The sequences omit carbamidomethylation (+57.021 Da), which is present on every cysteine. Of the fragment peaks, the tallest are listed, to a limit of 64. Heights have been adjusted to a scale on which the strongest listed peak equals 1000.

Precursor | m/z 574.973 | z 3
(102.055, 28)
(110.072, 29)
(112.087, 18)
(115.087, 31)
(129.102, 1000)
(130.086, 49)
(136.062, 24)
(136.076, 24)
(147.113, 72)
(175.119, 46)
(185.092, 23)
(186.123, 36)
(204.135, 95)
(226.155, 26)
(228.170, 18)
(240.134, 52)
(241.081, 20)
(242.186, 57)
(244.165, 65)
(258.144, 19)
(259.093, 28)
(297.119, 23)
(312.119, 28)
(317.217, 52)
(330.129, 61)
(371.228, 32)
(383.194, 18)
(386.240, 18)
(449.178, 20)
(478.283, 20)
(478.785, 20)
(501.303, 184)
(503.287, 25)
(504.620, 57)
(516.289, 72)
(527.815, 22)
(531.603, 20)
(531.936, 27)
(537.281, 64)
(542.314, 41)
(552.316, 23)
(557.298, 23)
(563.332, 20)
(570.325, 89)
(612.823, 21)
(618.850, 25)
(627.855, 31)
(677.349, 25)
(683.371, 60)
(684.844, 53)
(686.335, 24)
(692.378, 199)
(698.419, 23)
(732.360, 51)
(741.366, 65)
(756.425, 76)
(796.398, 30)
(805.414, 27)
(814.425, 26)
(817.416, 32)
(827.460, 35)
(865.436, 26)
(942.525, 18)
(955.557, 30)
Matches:
- IKEEAVKEKS[+79.9663]PSLGK, 0.98
Chemical formula: C72H128N19O27P
Calculated monoisotopic mass: 1721.8965 Da
Matched intensity: 73%
Bonds covered: 8 of 14
Protein match: Ribosomal L1 domain-containing protein 1 (RSL1D1, O76021)
Protein positions: 434-448
Organism: Homo sapiens
Fragment assignments:
imm. E	102.06
y1-18	129.10
y1-17	130.09
y1	147.11
y2-18	186.12
y2	204.14
internal SLG-18	240.13
b2	242.19
internal SLG	258.14
internal EEA-18	312.12
y3	317.22
internal EEA	330.13
b3	371.23
y4-18	386.24
y9-98(2+)	478.28
y9-98(2+)+i	478.79
y5	501.30
y10-98(2+)	527.82
y14(3+)	537.28
precursor-98(3+)	542.31
y11-98(2+)	563.33
y6-98	570.33
y12-98(2+)	627.86
y13-98(2+)	692.38
y7-98	698.42
y13-18(2+)	732.36
y13(2+)	741.37
y14-98(2+)	756.43
y7	796.40
y14(2+)	805.41
y8-98	827.46
y9-98	955.56

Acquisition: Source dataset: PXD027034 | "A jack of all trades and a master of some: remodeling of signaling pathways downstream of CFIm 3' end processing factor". The sample was obtained from Homo sapiens. Recorded for this sample: material: cultured cells (cell line). Mass spectrometer used: Q Exactive HF.